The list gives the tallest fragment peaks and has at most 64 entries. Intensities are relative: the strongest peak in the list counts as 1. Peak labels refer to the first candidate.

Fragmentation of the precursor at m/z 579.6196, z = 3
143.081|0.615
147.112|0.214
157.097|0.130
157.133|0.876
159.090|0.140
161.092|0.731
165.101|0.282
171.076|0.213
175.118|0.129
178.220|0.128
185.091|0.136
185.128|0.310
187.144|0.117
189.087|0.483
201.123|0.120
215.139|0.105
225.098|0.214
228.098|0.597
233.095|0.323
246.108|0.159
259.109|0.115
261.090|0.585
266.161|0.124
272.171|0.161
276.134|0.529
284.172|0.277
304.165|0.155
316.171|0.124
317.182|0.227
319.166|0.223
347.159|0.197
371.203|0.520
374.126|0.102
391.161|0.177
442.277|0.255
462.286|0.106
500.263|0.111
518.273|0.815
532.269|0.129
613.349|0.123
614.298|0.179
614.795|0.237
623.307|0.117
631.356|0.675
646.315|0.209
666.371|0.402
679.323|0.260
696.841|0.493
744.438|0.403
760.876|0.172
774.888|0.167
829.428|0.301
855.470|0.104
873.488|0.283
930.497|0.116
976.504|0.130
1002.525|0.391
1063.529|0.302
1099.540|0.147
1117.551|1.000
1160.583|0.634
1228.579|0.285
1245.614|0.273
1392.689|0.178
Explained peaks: y1 at 147.112, int(GV) at 157.097, a2 at 161.092, b2-H2O at 171.076, b2 at 189.087, int(SH) at 225.098, b3-H2O at 228.098, b3 at 246.108, y2-H2O at 266.161, int(FQ) at 276.134, y2 at 284.172, int(GVF) at 304.165, y3 at 371.203, int(FQD) at 391.161, y4-H2O at 500.263, y4 at 518.273, y5-H2O at 613.349, y10-H2O++ at 614.298, y10-NH3++ at 614.795, y10++ at 623.307, y5 at 631.356, y11++ at 696.841, y6 at 744.438, y13++ at 774.888, y7-H2O at 855.470, y7 at 873.488, y8 at 1002.525, y9-H2O at 1099.540, y9 at 1117.551, y10-NH3 at 1228.579, y10 at 1245.614, y11 at 1392.689
Plausible peptides: {"STGVFQDEELLFSHK": "almost certain, 99%"}
Mods: none
Calculated mass: 1735.8417 Da
Intensity explained: 57%
Cleavages seen: 13 of 14
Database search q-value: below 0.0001
Precursor neutral mass: 1735.837 Da

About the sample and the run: Sample organism: Homo sapiens. Sample details: material: retinal pigment epithelium, organelle-enriched fraction; clinical group: no AMD (Minnesota Grading System stage 1). enzyme=trypsin. Measured on Orbitrap Fusion Lumos.